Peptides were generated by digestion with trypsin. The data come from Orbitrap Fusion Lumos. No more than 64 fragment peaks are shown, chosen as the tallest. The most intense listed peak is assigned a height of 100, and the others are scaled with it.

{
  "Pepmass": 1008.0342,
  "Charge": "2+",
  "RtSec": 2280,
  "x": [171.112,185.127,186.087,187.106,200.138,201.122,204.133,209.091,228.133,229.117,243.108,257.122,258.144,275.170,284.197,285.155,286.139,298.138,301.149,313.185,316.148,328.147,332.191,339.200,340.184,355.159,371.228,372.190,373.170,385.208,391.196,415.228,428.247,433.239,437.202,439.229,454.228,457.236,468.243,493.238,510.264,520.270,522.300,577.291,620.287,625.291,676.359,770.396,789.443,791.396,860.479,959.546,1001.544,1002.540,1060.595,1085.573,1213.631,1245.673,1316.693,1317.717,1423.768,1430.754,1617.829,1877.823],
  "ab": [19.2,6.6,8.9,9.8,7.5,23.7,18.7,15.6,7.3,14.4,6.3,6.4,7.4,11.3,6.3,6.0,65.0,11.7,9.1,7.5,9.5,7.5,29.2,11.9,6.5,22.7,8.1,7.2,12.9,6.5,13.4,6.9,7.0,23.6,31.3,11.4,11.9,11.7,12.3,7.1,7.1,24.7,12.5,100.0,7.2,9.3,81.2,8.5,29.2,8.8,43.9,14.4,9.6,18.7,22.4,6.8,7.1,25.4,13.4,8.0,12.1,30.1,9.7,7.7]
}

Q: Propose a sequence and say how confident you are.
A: GIDLSVNAGQTVAIVGSTGAGK
Reliability: 90%
Alternatives: GIDSLVNAGQTVAIVGSTGAGK (confidence 10%)
These differ by one swap of neighbours.

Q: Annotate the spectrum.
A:
  171.112 b2
  185.127 internal AI
  186.087 internal NA
  187.106 y2-NH3
  201.122 internal LS
  204.133 y2
  229.117 internal ID
  243.108 internal NAG
  257.122 internal AGQ
  258.144 a3
  275.170 y3
  284.197 internal VAI
  285.155 internal VNA
  286.139 b3
  298.138 internal DLS-H2O
  301.149 internal SVN
  316.148 internal DLS
  332.191 y4
  415.228 y5-H2O
  433.239 y5
  468.243 b5-H2O
  520.270 y6
  577.291 y7
  676.359 y8
  770.396 b8
  789.443 y9
  860.479 y10
  959.546 y11
  1060.595 y12
  1245.673 y14
  1430.754 y16

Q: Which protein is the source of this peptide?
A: ABC transporter, transmembrane region (Fjoh_4668, A5FAV1), residues 361 to 382.

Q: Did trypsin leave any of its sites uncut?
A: Missed cleavages: none.

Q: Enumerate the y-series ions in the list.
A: y2, y3, y4, y5, y6, y7, y8, y9, y10, y11, y12, y14 and y16.

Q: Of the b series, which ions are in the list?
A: b2, b3 and b8.